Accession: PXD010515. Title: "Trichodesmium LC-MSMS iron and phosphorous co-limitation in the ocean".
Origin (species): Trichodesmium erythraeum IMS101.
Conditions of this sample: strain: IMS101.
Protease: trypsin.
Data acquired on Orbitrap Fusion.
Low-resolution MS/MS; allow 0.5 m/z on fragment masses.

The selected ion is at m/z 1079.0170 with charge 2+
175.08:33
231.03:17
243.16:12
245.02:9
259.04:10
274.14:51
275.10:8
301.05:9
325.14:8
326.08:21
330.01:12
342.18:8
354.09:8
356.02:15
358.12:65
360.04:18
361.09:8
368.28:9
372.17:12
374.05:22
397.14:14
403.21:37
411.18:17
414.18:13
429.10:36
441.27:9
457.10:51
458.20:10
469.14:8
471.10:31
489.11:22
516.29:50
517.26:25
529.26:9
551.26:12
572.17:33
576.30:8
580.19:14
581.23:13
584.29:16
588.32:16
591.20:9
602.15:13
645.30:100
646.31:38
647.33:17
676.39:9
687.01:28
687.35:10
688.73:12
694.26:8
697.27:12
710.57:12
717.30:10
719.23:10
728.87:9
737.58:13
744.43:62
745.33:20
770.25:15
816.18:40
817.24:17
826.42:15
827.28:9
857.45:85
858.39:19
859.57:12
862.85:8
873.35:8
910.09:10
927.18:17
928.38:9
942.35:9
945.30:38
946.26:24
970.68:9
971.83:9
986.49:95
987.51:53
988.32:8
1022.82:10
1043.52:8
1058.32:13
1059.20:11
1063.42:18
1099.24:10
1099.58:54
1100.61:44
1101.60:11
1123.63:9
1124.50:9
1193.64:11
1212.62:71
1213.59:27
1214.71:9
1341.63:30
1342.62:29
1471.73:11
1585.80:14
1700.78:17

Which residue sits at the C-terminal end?
R (arginine).

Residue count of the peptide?
Its length is 18 residues.

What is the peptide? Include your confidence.
[Gln->pyro-Glu]-QDMVDDEELLELVELEVR 99%

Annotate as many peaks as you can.
645.30 y5; 986.49 y8; 857.45 y7; 1212.62 y10; 358.12 b3; 744.43 y6; 1099.58 y9; 987.51 y8 M+1; 457.10 b4; 274.14 y2; 516.29 y4; 1100.61 y9 M+1; 816.18 b7; 945.30 b8; 646.31 y5 M+1; 403.21 y3; 429.10 a4; 572.17 b5; 175.08 y1; 1341.63 y11; 1342.62 y11 M+1; 1213.59 y10 M+1; 946.26 b8 M+1; 745.33 y6 M+1; 858.39 y7 M+1; 1700.78 y14; 817.24 b7 M+1; 927.18 b8-H2O; 1585.80 y13; 1058.32 b9; 330.01 a3; 1059.20 b9 M+1; 458.20 b4 M+1

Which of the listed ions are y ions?
y1, y2, y3, y4, y5, y6, y7, y8, y9, y10, y11, y13 and y14.

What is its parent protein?
Elongation factor Tu (tuf, Q118Z2), residues 138 to 155.

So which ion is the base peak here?
m/z 645.30 is assigned as y5, that is, the last 5 residues (ELEVR), charge 1+.